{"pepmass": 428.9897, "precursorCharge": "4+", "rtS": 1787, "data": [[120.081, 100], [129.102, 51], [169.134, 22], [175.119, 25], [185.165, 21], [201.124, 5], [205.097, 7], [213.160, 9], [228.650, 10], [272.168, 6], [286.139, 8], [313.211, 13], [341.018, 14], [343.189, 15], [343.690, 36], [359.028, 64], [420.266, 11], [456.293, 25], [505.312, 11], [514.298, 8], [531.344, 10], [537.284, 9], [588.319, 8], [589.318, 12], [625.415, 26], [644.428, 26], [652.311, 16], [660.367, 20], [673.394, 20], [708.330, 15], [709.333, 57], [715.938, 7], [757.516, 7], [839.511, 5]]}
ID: MKDVTEGIDVPKKPR (good)
Modifications: none
Chemical formula: C74H129N21O23S
Theoretical neutral mass: 1711.9291 Da
Mass error: +0.4 ppm
Share of listed intensity explained: 11%
Bonds covered: 4 of 14
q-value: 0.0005
From protein: Integrator complex subunit 12 (Ints12, Q9D168)
Position in protein: 104-118
Protein's organism: Mus musculus
Measured neutral mass: 1711.930 Da
Marked peaks: 625.415 = y5; 175.119 = y1; 313.211 = y5²⁺; 505.312 = y9²⁺; 839.511 = y7

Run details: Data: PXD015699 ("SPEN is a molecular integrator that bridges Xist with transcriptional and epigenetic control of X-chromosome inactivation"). The origin of the sample is Mus musculus. Digestion: trypsin. Instrument: Q Exactive HF-X (fragmentation by HCD).